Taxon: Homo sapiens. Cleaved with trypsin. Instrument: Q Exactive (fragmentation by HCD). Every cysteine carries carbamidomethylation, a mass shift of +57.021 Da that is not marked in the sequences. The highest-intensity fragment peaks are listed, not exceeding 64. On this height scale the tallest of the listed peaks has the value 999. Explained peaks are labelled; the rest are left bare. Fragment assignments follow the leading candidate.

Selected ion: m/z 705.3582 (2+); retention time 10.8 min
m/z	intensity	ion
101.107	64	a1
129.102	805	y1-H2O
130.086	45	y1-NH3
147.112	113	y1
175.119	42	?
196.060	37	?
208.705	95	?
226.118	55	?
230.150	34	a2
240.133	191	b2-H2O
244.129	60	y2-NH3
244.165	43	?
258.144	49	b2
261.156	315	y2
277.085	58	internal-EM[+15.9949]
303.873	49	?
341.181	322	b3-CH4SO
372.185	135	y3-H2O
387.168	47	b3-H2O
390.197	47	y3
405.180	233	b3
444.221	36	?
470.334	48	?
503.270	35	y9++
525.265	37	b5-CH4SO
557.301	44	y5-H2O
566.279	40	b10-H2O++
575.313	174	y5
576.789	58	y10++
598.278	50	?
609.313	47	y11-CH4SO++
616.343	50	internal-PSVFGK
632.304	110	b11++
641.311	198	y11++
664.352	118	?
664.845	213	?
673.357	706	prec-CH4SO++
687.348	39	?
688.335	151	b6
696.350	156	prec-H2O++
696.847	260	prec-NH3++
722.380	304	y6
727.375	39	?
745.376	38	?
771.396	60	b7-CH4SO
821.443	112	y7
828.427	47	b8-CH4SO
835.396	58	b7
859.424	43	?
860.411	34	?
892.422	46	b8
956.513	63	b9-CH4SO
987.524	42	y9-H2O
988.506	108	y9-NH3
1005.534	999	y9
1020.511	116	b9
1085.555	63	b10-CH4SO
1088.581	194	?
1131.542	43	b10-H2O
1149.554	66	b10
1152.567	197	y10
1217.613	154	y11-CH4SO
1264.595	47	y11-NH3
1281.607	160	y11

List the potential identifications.
KEM[+15.9949]PSVFGKENK, probability 99%

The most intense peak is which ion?
Ion: y9. m/z: 1005.534. Corresponds to the last 9 residues (PSVFGKENK), charge 1+.

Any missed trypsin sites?
Yes: after K1 and K9 (2 in all).

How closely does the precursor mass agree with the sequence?
Using the theoretical m/z of 705.3583, one obtains an error of -0.1 ppm.